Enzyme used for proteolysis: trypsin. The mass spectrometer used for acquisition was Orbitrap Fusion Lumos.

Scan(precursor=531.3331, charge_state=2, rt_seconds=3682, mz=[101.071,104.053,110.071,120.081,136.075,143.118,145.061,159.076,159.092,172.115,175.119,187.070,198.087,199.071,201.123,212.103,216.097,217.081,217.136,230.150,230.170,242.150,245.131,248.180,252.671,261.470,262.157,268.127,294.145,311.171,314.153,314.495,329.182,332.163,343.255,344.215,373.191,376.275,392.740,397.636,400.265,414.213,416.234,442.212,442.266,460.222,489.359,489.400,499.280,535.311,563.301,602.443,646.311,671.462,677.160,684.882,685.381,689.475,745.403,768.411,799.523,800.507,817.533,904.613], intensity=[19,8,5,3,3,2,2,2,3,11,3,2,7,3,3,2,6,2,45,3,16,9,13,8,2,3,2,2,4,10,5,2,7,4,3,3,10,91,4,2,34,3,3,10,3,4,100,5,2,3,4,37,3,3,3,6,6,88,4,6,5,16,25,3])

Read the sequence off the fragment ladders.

The precursor sits at m/z 531.3331 with charge 2+, so the neutral mass is 1060.652 Da.

Reading from the C-terminal end, the y series starts at water plus a proton (19.018):
y1 376.275: +357.257 = K(+229.16)
y2 489.359: +113.084 = L/I
y3 602.443: +113.084 = L/I
y4 689.475: +87.032 = S
y5 817.533: +128.058 = Q
Going from the last y ion to the whole peptide (MH+): 244.13 = perhaps F + P, or L/I + M (order unknown)

The b ions, taken from the N-terminus, build up from a proton (1.007):
b2 245.131: +244.124 = perhaps F + P, or L/I + M (order unknown)
b3 373.191: +128.060 = Q
b4 460.222: +87.031 = S
From: last b ion; to: whole peptide (MH+ - H2O); difference: 583.43 = a gap (residues unknown)

Putting the steps together: [244.124 Da]QSLLK[TMT6plex]. This is not a full sequence. Any L could be I.

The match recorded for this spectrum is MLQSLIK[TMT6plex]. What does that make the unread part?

ML weighs 244.125, for the gap of 244.124.
The whole peptide comes to 1060.652 Da, against 1060.652 measured.

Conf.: 98%
Interpreted peaks: 101.071 [Q immonium], 104.053 [M immonium], 198.087 [int(QS-18)], 201.123 [int(SL)], 216.097 [int(QS)], 217.136 [a2], 230.170 [cleaved tag], 242.150 [int(LQ)], 245.131 [b2], 311.171 [int(LQS-18)], 329.182 [int(LQS)], 373.191 [b3], 376.275 [y1], 400.265 [y5-18^2], 442.212 [b4-18], 442.266 [int(LQSL)], 460.222 [b4], 489.359 [y2], 602.443 [y3], 671.462 [y4-18], 689.475 [y4], 799.523 [y5-18], 800.507 [y5-17], 817.533 [y5]